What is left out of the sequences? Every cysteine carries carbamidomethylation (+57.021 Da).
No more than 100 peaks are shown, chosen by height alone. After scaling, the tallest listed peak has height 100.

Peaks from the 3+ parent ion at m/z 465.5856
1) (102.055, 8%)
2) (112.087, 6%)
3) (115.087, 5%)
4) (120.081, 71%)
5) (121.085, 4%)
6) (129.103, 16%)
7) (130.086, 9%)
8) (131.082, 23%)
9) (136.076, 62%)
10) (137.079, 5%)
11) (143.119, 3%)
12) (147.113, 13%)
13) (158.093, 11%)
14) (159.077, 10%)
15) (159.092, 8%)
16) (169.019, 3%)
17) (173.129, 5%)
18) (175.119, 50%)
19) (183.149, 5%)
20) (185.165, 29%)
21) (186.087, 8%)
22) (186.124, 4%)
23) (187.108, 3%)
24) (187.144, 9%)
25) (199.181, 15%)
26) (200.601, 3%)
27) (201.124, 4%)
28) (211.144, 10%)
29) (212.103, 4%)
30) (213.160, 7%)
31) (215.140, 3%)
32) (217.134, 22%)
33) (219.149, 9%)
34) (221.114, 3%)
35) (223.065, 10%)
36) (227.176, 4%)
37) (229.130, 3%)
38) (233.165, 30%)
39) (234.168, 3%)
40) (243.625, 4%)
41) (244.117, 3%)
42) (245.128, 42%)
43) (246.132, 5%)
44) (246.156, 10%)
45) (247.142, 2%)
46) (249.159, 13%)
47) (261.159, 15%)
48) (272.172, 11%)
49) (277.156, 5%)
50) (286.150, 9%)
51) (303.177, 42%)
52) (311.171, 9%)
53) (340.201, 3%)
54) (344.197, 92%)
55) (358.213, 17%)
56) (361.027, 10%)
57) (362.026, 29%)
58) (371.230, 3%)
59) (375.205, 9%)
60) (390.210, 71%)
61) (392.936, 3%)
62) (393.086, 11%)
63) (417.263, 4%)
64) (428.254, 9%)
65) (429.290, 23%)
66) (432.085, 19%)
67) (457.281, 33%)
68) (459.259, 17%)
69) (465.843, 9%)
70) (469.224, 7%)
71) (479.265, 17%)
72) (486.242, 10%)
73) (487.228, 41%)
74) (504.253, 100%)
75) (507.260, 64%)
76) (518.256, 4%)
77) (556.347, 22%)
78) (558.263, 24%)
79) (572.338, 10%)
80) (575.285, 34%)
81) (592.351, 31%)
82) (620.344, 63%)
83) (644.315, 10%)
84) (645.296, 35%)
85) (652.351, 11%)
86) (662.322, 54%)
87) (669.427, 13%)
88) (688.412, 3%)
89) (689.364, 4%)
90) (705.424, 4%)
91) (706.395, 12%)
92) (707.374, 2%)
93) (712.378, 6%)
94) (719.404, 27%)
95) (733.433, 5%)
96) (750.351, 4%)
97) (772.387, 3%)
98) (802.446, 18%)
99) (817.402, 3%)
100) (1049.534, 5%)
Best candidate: IPFVYISANSGAR - confident, 99%
Modifications: none | Theoretical neutral mass: 1393.7354 Da | Precursor mass error: -0.3 ppm | Species: Trypanosoma brucei | Precursor neutral mass: 1393.735 Da | Stretches of unproven order: I1-P2
Labelled peaks:
mz,ion
175.119,y1+
246.156,y2+
303.177,y3+
390.210,y4+
504.253,y5+
575.285,y6+
662.322,y7+
211.144,b2+
358.213,b3+
457.281,b4+
620.344,b5+
733.433,b6+
158.093,y1-NH3+
229.130,y2-NH3+
286.150,y3-NH3+
486.242,y5-H2O+
487.228,y5-NH3+
243.625,y5-H2O++
244.117,y5-NH3++
558.263,y6-NH3+
644.315,y7-H2O+
645.296,y7-NH3+
340.201,b3-H2O+
802.446,b7-H2O+
183.149,a2+
429.290,a4+
592.351,a5+
131.082,internal SA-CO
159.077,internal SA
173.129,internal IS-CO
186.087,internal AN
201.124,internal IS
217.134,internal PF-CO
219.149,internal FV-CO
245.128,internal PF
247.142,internal FV
249.159,internal YI-CO
277.156,internal YI
344.197,internal PFV
507.260,internal PFVY
707.374,internal PFVYIS
112.087,immonium R-NH3
120.081,immonium F
136.076,immonium Y
121.085,immonium F M+1
137.079,immonium Y M+1
246.132,internal PF M+1

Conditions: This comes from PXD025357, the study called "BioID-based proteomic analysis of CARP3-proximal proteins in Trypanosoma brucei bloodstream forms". Sample source (organism): Trypanosoma brucei. Protein digestion was performed with trypsin. The instrument used was Q Exactive. The peak lists were processed by MaxQuant, which moves fragments of known charge to their 1+ m/z.